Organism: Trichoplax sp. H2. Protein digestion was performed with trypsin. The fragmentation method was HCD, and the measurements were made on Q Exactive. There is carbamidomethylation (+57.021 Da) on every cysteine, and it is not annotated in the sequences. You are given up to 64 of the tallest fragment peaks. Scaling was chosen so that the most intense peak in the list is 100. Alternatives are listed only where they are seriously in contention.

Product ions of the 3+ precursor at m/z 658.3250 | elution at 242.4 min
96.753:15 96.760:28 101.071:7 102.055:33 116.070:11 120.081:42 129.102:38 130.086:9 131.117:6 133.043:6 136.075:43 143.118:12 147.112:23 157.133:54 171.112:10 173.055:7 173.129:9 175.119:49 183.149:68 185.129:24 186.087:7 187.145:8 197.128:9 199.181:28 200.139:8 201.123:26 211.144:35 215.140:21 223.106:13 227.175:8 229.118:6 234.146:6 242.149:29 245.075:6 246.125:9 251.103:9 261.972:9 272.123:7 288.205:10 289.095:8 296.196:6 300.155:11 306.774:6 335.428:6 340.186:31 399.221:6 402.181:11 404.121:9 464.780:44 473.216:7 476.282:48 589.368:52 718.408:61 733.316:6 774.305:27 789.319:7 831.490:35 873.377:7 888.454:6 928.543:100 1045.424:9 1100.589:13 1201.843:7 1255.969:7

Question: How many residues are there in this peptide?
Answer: A total of 18 residues.

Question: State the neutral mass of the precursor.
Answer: 1971.953 Da, found by subtracting 1.00728 from the m/z and multiplying the difference by 3.

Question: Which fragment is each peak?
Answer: y1 = 175.119, y2 = 288.205, y4 = 476.282, y5 = 589.368, y6 = 718.408, y7 = 831.490, y8 = 928.543, y8++ = 464.780, y10 = 1100.589, b2 = 242.149, b3 = 402.181, b4 = 473.216, b7 = 774.305, b8 = 873.377, b10 = 1045.424, int VGD = 272.123, int CAG = 289.095, int PLE = 340.186, int CAGD = 404.121, Imm-Q = 101.071, Imm-E = 102.055, Imm-C(cam) = 133.043

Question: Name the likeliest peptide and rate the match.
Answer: LQCAGDEVGDPLEISTLR
Certainty: high

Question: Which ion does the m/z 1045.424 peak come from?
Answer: At m/z 1045.424: b10, corresponding to the first 10 residues (LQCAGDEVGD), charge 1+.